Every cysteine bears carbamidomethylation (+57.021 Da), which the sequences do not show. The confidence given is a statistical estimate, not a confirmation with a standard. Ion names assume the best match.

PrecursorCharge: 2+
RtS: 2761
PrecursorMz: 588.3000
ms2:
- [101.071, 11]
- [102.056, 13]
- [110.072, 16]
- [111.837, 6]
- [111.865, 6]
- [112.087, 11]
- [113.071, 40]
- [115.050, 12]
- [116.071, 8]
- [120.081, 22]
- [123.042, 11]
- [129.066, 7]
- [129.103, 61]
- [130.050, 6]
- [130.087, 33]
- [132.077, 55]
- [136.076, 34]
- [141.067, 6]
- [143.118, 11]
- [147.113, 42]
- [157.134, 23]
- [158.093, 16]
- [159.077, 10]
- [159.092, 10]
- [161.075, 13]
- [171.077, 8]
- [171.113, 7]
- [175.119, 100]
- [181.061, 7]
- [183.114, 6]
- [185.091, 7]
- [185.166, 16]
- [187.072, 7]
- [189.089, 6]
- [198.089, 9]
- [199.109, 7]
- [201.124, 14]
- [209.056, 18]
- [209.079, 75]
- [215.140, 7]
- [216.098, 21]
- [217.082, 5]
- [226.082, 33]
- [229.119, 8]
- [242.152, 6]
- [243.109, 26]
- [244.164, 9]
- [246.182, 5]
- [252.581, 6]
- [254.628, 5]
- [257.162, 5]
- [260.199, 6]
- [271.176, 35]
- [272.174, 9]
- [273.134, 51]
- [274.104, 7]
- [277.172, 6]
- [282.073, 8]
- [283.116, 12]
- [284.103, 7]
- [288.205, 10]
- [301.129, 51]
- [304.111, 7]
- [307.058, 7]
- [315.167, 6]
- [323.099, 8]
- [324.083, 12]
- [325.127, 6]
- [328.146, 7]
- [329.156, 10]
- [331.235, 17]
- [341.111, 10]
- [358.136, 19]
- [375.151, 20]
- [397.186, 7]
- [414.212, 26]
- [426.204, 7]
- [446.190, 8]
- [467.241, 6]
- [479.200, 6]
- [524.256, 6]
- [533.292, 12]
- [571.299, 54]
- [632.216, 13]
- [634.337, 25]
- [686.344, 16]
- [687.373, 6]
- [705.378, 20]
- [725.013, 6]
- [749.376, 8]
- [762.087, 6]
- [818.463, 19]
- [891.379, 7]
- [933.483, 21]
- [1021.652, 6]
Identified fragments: 129.103 is y1-H2O | 147.113 is y1 | 130.087 is y1-NH3 | 226.082 is b2-NH3 | 243.109 is b2 | 634.337 is y6 | 933.483 is y9 | 705.378 is y7 | 358.136 is b3 | 818.463 is y8 | 331.235 is y3 | 533.292 is y5 | 101.071 is imm(Q) | 341.111 is b3-NH3 | 260.199 is y2 | 687.373 is y7-H2O
Sequence: NQDIATSDAIK
Estimated confidence: 0.50
Competing matches: NQDLATSDAIK (0.50)
The sequence fits with Ile and with Leu.
Measured neutral mass: 1174.585 Da

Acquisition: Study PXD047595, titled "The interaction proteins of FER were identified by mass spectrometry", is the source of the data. The specimen is from Arabidopsis thaliana. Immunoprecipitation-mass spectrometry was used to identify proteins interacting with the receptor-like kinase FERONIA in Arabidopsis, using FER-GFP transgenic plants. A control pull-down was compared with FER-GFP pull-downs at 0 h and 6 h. Protein digestion was performed with trypsin. Spectra from Q Exactive Plus, fragmentation method HCD.